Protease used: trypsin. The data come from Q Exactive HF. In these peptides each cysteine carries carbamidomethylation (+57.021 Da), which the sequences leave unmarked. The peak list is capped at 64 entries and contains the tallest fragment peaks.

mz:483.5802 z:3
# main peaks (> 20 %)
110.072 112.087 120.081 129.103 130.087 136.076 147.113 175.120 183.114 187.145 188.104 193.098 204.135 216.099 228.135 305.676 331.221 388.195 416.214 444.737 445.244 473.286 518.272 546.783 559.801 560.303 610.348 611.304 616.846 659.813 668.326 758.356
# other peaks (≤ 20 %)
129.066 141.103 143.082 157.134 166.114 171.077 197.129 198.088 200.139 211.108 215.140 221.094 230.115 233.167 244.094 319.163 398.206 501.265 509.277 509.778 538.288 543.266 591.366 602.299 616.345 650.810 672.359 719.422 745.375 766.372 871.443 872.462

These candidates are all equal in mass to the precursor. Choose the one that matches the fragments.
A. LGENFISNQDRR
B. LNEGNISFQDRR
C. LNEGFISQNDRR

C: LNEGFISQNDRR. Matches (b and y ions) = 7 for A, 8 for B and 10 for C.

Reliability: 0.99
Assignments:
112.087	imm(R-NH3)
120.081	imm(F)
166.114	y2 2+
175.120	y1
200.139	a2
211.108	b2-NH3
228.135	b2
331.221	y2
388.195	y6 2+
444.737	y7 2+
518.272	y8 2+
546.783	y9 2+
602.299	y10-H2O 2+
611.304	y10 2+
659.813	y11-NH3 2+
668.326	y11 2+
758.356	y6-NH3